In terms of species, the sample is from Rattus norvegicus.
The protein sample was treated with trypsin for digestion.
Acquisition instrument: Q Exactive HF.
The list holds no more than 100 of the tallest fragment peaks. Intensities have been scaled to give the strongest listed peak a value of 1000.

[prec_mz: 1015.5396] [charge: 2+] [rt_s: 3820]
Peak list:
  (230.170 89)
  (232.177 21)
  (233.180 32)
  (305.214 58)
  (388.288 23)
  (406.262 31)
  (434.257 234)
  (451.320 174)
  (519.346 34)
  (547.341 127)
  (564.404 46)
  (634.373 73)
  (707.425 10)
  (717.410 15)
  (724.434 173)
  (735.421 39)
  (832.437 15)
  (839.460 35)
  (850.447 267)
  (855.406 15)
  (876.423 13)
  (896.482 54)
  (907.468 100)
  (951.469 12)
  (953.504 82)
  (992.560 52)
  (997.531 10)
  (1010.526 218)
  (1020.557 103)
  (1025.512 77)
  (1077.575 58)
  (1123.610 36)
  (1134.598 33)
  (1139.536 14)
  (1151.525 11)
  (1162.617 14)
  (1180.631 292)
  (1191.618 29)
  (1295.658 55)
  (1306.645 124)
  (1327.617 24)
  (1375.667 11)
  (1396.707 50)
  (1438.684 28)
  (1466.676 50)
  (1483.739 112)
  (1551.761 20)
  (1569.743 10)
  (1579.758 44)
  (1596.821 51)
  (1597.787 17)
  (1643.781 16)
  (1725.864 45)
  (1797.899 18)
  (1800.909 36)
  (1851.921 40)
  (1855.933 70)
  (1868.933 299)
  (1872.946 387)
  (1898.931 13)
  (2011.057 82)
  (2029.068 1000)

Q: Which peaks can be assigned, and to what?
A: 451.32 -> y(1) | 564.40 -> y(2) | 724.43 -> y(3) | 839.46 -> y(4) | 896.48 -> y(5) | 953.50 -> y(6) | 1010.53 -> y(7) | 1123.61 -> y(8) | 1180.63 -> y(9) | 1295.66 -> y(10) | 1396.71 -> y(11) | 1483.74 -> y(12) | 1596.82 -> y(13) | 434.26 -> b(1) | 547.34 -> b(2) | 634.37 -> b(3) | 735.42 -> b(4) | 850.45 -> b(5) | 907.47 -> b(6) | 1020.56 -> b(7) | 1077.58 -> b(8) | 1134.60 -> b(9) | 1191.62 -> b(10) | 1306.65 -> b(11) | 1466.68 -> b(12) | 1579.76 -> b(13) | 1162.62 -> y(9)-H2O | 717.41 -> b(4)-H2O | 832.44 -> b(5)-H2O | 406.26 -> a(1) | 519.35 -> a(2) | 707.43 -> a(4) | 992.56 -> a(7) | 1438.68 -> a(12) | 1551.76 -> a(13) | 305.21 -> cleaved tag

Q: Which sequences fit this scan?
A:
1) [TMTpro]-EISTDGLGGGDC[Carbamidomethyl]LK[TMTpro] (secure)

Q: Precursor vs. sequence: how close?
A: We calculate m/z 1015.5396, so the error is 0.0 ppm.

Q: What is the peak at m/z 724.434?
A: At m/z 724.434 the ion is y(3), which denotes the last 3 residues (CLK), charge 1+.